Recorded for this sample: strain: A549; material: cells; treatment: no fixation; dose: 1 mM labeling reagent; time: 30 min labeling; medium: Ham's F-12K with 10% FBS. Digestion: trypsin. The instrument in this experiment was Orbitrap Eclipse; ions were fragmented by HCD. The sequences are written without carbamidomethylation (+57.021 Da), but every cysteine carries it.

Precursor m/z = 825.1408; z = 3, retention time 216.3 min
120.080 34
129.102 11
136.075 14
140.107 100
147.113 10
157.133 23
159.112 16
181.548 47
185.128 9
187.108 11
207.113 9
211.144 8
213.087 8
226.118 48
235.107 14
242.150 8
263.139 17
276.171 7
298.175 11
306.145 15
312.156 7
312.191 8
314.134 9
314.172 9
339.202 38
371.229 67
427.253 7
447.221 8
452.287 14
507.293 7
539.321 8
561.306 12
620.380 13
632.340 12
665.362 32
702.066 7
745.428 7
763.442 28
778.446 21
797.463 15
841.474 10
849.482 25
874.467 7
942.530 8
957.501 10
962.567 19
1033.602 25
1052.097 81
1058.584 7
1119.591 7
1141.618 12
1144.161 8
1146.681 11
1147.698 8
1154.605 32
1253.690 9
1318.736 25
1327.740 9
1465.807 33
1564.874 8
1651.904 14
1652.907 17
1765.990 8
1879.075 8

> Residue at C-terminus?
Residue: lysine (K).

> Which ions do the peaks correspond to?
y1 = 147.113; y6 = 665.362; y7 = 778.446; y8 = 849.482; y9 = 962.567; y10 = 1033.602; y11 = 1146.681; y13 = 1318.736; y14 = 1465.807; y15 = 1564.874; y16 = 1651.904; y20++ = 1052.097; y21++ = 1144.161; b2 = 187.108; b3 = 371.229; y1-H2O = 129.102; a2 = 159.112; internal-AIG = 242.150; internal-PQI = 339.202; internal-PQIL = 452.287; internal-PQILS = 539.321; immonium F = 120.080; y16 13C = 1652.907

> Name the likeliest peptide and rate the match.
#1 SVK(+56.03)PQILSVFGDIALAIGGEFKK | very likely

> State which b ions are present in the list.
b2 and b3.

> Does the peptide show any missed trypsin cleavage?
Number missed: 1, directly after K22.

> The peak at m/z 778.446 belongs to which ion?
m/z 778.446 is labelled y7, which refers to the last 7 residues (IGGEFKK), charge 1+.